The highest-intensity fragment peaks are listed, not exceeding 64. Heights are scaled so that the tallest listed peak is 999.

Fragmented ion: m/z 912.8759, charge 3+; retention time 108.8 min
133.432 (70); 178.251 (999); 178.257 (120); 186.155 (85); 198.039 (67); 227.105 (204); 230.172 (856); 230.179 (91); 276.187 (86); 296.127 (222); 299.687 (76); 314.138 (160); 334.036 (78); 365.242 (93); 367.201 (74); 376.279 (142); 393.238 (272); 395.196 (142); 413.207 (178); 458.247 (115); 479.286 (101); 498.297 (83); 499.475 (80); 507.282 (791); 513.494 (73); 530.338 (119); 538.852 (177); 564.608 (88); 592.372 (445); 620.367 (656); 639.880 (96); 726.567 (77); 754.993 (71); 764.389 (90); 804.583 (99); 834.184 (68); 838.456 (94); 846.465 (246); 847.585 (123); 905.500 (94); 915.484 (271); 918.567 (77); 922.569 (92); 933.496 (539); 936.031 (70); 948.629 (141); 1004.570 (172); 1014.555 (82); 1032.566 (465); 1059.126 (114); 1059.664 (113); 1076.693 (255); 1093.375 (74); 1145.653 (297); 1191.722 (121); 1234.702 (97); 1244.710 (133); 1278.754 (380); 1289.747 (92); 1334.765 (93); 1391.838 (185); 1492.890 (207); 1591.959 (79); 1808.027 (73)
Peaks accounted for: int. PE at 227.105; intact tag at 230.172; int. PES-H2O at 296.127; int. PES at 314.138; a1+ at 365.242; y1+ at 376.279; b1+ at 393.238; int. PESV at 413.207; a2+ at 479.286; b2+ at 507.282; y5-NH3++ at 530.338; y5++ at 538.852; a3+ at 592.372; b3+ at 620.367; y7++ at 639.880; b5+ at 846.465; y3+ at 847.585; a6+ at 905.500; b6-H2O+ at 915.484; b6+ at 933.496; y4+ at 948.629; a7+ at 1004.570; b7-H2O+ at 1014.555; b7+ at 1032.566; y15++ at 1059.126; y5-NH3+ at 1059.664; y5+ at 1076.693; b8+ at 1145.653; y6+ at 1191.722; b9+ at 1244.710; y7+ at 1278.754; y8+ at 1391.838; y9+ at 1492.890; y10+ at 1591.959
Match: (tmt)-YNLPESVIVTLSDQTNK(tmt)K(tmt)
Conf.: confident, 99%
PTMs: a TMT 6/10/11-plex tag on the N-terminus, a TMT 6/10/11-plex tag on K17 and a TMT 6/10/11-plex tag on K18
Elemental formula: C114[13C]12H209N26[15N]3O37
Share of listed intensity explained: 71%
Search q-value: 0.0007
From protein: Ig domain protein (Dhaf_4481, B8FWI4)
Position in protein: 416-433
Taxon: Desulfitobacterium hafniense
Observed mass: 2735.606 Da
Residues whose order the peaks leave open: P4-E5, N16-K17

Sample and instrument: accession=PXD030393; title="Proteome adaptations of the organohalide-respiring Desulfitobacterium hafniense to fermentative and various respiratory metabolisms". Species sampled: Desulfitobacterium hafniense DCB-2. Proteins were subjected to digestion with trypsin. Spectra from Orbitrap Fusion Lumos, fragmentation method HCD.